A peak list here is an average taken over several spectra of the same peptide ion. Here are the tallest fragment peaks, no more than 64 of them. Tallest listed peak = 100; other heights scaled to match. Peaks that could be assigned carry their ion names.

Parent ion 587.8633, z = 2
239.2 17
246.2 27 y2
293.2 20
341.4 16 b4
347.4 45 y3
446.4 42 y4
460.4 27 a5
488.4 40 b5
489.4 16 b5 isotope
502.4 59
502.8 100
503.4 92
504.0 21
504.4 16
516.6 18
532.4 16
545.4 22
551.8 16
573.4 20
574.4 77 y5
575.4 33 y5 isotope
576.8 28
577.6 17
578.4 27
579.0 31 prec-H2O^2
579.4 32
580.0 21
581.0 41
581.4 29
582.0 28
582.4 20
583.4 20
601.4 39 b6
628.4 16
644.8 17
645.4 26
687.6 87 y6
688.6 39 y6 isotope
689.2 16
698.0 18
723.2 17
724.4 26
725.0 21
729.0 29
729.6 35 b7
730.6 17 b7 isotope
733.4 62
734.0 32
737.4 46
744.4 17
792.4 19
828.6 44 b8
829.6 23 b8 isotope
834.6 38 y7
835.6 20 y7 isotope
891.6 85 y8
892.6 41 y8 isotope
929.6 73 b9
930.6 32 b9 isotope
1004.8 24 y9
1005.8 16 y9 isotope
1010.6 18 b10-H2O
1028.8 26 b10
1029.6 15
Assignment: GILGFLQVTVK (near certain)
PTMs: none; Chemical formula: C56H95N13O14; Monoisotopic mass: 1173.7121 Da

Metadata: Sample source (organism): Danio rerio. Note that fragmentation was by CID. Expect fragment mass errors of up to 0.5 m/z.